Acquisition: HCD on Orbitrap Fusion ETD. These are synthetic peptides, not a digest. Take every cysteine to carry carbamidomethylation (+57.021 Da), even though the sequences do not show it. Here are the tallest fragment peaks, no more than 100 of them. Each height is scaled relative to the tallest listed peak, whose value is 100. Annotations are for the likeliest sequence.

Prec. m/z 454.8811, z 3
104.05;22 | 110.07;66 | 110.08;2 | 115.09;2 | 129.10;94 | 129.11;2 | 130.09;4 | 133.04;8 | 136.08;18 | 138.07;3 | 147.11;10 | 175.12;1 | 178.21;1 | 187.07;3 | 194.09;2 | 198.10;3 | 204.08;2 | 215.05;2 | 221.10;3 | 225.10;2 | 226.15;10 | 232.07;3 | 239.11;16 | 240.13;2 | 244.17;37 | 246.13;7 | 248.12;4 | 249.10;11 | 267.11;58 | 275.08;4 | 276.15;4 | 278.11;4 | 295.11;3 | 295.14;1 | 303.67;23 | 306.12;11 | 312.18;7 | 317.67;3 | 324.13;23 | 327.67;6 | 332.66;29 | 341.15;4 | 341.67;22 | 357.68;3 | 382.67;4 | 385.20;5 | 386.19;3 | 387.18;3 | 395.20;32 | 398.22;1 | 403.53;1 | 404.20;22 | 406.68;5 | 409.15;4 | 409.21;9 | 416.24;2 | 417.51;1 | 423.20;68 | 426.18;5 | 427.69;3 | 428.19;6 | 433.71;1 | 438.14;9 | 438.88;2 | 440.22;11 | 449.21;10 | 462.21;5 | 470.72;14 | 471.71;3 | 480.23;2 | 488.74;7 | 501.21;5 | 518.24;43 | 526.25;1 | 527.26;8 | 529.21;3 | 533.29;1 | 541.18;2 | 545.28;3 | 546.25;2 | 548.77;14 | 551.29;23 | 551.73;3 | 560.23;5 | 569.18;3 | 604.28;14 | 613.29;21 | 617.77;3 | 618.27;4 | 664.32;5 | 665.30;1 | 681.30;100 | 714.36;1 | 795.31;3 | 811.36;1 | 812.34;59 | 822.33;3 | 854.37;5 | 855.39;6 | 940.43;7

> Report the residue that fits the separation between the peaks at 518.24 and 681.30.
The spacing of 163.06 matches tyrosine (Y), whose residue mass is 163.06.

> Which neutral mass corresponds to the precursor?
1361.621 Da; that is (m/z − 1.00728) times 3.

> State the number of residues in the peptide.
Residue count: 11.

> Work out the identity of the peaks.
147.11 y1+
244.17 y2+
404.20 y3+
518.24 y4+
681.30 y5+
341.15 y5++
812.34 y6+
406.68 y6++
940.43 y7+
470.72 y7++
548.77 y9++
613.29 y10++
267.11 b2+
324.13 b3+
423.20 b4+
551.29 b5+
276.15 b5++
341.67 b6++
480.23 b8++
560.23 b9++
129.10 y1-H2O+
130.09 y1-NH3+
226.15 y2-H2O+
386.19 y3-H2O+
501.21 y4-NH3+
795.31 y6-NH3+
462.21 y7-NH3++
604.28 y10-H2O++
249.10 b2-H2O+
306.12 b3-H2O+
533.29 b5-H2O+
664.32 b6-H2O+
665.30 b6-NH3+
332.66 b6-H2O++
471.71 b8-NH3++
551.73 b9-NH3++
239.11 a2+
395.20 a4+
449.21 precursor-NH3+++
187.07 int. EG
275.08 int. NC
278.11 int. YN
295.11 int. MY
409.15 int. MYN
416.24 int. GVKM
438.14 int. YNC
569.18 int. MYNC
104.05 Imm-M
110.07 Imm-H
133.04 Imm-C(cam)
136.08 Imm-Y

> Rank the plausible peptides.
1) HEGVKMYNCPK | 99%

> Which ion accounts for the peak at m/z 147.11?
That peak, m/z 147.11, is y1+: the last residue (K), charge 1+.